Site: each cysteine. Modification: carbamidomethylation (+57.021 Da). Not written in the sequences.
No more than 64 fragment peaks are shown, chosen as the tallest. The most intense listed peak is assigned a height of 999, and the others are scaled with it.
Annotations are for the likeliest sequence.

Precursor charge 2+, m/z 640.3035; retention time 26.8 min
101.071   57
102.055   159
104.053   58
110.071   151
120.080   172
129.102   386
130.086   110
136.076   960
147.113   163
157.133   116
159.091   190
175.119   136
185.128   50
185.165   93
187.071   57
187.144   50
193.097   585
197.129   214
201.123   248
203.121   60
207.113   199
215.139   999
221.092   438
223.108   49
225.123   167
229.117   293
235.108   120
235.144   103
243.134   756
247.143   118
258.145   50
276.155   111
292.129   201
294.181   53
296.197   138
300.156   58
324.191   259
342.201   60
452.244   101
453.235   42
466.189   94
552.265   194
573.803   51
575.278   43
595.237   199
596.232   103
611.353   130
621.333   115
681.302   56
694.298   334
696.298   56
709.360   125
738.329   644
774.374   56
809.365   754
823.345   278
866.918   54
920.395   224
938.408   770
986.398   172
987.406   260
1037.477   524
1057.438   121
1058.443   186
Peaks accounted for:
m/z 147.113: y1
m/z 276.155: y2
m/z 552.265: y4
m/z 681.302: y5
m/z 738.329: y6
m/z 809.365: y7
m/z 938.408: y8
m/z 1037.477: y9
m/z 243.134: b2
m/z 342.201: b3
m/z 129.102: y1-H2O
m/z 130.086: y1-NH3
m/z 258.145: y2-H2O
m/z 920.395: y8-H2O
m/z 225.123: b2-H2O
m/z 324.191: b3-H2O
m/z 453.235: b4-H2O
m/z 102.055: a1
m/z 215.139: a2
m/z 187.071: int GE
m/z 201.123: int VE-CO
m/z 229.117: int VE
m/z 300.156: int VEA
m/z 120.080: imm F
Best hit: ELVEAGEFEEK
Match confidence: 99%
Theoretical neutral mass: 1278.5980 Da
Explained intensity: 52%
Bond coverage: 8 of 10
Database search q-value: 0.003
Residues the ladder does not order: E1-L2, F8-E9

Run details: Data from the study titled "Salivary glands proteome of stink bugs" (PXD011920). Comparative proteomics of salivary glands from two phytophagous stink bugs, the invasive brown marmorated stink bug and the native southern green stink bug, to characterise salivary proteins potentially involved in plant-insect interactions. Salivary glands were dissected from mature females of each species and analysed by LC-MS/MS. Experimental condition: material: salivary glands (mature females); extract: soluble protein, trypsin digest. Protease: trypsin. These spectra were measured on Q Exactive Plus.